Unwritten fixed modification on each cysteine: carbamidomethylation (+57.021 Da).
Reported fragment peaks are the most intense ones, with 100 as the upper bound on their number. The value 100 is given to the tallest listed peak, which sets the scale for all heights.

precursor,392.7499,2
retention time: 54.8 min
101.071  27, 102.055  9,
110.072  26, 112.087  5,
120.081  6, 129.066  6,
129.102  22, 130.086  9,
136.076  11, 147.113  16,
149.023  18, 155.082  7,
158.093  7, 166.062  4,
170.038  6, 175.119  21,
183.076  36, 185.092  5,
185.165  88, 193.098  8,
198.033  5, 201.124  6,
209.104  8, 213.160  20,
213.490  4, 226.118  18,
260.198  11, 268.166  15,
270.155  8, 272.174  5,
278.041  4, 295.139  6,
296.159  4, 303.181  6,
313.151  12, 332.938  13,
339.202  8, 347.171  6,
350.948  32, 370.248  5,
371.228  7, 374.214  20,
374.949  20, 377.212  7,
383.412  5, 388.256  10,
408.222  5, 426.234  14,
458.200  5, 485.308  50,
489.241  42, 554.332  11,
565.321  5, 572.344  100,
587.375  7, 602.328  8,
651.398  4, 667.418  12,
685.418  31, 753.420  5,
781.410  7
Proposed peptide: VLSPQLK
Estimated confidence: near certain
Theoretical neutral mass: 783.4854 Da | Explained intensity: 54% | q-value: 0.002 | Protein match: Small ribosomal subunit protein mS45 (MRPS35, P53292) | Observed mass: 783.485 Da
Assigned peaks: imm Q = 101.071; y(1)-H2O = 129.102; y(1)-NH3 = 130.086; y(1) = 147.113; int. SP = 185.092; a(2) = 185.165; int. LS = 201.124; b(2) = 213.160; int. PQ = 226.118; y(2) = 260.198; int. SPQ-H2O = 295.139; int. SPQ = 313.151; int. PQL = 339.202; y(3)-H2O = 370.248; y(3)-NH3 = 371.228; y(3) = 388.256; int. LSPQ = 426.234; y(4) = 485.308; y(5)-H2O = 554.332; y(5) = 572.344; y(6)-H2O = 667.418; y(6) = 685.418

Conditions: Organism: Saccharomyces cerevisiae. Sample details: material: mitochondria. The protease here was trypsin. Instrument: Orbitrap Exploris 480.